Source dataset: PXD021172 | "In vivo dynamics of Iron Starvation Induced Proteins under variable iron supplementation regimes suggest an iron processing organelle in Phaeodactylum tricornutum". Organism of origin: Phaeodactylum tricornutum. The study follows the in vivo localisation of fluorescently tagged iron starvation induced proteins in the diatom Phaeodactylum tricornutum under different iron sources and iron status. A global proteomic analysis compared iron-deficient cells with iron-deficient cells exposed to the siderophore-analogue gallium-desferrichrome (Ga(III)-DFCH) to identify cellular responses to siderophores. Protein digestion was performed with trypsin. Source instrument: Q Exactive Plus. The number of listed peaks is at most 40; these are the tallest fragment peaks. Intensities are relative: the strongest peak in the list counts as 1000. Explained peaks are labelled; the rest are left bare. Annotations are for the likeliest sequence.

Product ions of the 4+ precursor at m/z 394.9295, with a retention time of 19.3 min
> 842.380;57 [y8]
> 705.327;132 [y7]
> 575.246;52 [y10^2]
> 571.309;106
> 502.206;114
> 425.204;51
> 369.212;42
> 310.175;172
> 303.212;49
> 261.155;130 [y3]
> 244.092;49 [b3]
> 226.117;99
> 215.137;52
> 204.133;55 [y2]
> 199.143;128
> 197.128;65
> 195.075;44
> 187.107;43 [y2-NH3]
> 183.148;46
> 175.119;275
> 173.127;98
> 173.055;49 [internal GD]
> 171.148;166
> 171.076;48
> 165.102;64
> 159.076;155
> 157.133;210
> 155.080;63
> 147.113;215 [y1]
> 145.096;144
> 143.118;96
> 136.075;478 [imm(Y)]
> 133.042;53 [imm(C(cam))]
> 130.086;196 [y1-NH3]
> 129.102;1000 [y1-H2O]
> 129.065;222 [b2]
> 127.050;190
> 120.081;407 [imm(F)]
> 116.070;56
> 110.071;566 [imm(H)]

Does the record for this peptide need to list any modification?
Yes, list carbamidomethylation on C7.

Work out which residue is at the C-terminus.
K = lysine.

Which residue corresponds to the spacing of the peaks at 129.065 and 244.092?
That is a gap of 115.027, so it matches aspartate (D) (residue mass 115.027).

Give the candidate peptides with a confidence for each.
- AGDAIFC(+57.02)HYSGHGGK (0.99)